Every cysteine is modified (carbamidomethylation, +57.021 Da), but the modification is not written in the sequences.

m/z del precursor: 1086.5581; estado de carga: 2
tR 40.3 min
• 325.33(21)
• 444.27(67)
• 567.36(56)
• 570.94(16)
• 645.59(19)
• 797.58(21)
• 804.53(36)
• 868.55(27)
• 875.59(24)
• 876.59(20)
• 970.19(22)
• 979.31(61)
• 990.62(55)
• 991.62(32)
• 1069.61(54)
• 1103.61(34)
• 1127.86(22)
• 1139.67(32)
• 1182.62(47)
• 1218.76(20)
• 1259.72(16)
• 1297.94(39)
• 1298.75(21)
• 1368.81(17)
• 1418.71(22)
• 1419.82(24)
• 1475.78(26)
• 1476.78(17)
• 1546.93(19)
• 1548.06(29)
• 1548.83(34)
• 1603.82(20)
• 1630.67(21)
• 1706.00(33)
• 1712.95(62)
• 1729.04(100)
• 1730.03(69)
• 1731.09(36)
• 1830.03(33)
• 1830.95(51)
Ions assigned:
444.27 y4
804.53 y7
875.59 y8
990.62 y9
1103.61 y10
1418.71 y13
1475.78 y14
1546.93 y15
868.55 b10
1069.61 b12
1182.62 b13
1297.94 b14
1368.81 b15
1729.04 b18
1830.03 b19
325.33 y3-18
991.62 y9 isotope
1298.75 b14 isotope
1419.82 y13 isotope
1476.78 y14 isotope
1730.03 b18 isotope
Candidate: GIVVVSAAGNSNIDACTVTPAR - 90%
Modified residues: only the fixed ones; Calculated mass: 2171.1005 Da; Matched intensity: 57%; Bond coverage: 10 of 21; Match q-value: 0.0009; Protein: Peptidase, S8/S53 subfamily protein (ACA1_316750, L8GLP0); Protein positions: 193-214; Protein's organism: Acanthamoeba castellanii; Observed mass: 2171.102 Da; Residues whose order the peaks leave open: G1-A7, S11-N12, C16-V18, P20-R22

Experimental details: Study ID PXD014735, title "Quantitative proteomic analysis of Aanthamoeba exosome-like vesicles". This sample is of Acanthamoeba castellanii origin. Sample details: strain: ATCC 30010; material: extracellular vesicles from culture supernatant; medium: PYG medium (proteose peptone yeast extract glucose); extract: exosome-like vesicle protein, trypsin digest, desalted. Proteolysis: trypsin. Fragmentation by CID; spectra measured on LTQ Orbitrap. MS2 resolution: low (0.5 m/z tolerance).